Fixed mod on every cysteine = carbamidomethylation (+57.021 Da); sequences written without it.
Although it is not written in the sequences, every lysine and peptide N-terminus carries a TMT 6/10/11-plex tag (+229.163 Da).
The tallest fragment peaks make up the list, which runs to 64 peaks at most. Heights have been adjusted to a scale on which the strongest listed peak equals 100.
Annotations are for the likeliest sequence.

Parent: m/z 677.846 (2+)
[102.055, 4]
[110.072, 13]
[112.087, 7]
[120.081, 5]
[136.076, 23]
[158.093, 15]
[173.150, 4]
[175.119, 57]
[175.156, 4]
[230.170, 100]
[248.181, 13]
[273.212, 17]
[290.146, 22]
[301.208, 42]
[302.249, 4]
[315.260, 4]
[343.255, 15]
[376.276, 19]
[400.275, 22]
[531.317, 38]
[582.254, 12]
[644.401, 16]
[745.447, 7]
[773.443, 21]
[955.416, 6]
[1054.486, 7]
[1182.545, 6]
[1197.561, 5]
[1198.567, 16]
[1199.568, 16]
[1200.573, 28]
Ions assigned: 102.055 imm(E) | 112.087 imm(R-NH3) | 136.076 imm(Y) | 158.093 y1-NH3 | 175.119 y1 | 230.170 intact tag | 273.212 a1 | 290.146 y2 | 301.208 b1 | 400.275 b2 | 531.317 b3 | 582.254 y4 | 644.401 b4 | 745.447 a5 | 773.443 b5 | 955.416 y7 | 1054.486 y8
Potential peptides:
1. AVMIEYEDR | 99%
Theoretical neutral mass: 1353.6801 Da | Bond coverage: 7 of 8 | Precursor neutral mass: 1353.677 Da

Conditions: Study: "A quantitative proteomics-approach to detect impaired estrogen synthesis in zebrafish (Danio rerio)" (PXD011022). Biological source: Danio rerio. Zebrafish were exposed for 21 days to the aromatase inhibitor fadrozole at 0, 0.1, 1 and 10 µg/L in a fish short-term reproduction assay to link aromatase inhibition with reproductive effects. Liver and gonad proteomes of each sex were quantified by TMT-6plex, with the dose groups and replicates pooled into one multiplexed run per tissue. Recorded for this sample: material: testis; time: 21 days exposure. Peptides were generated by digestion with trypsin. The instrument was Q Exactive.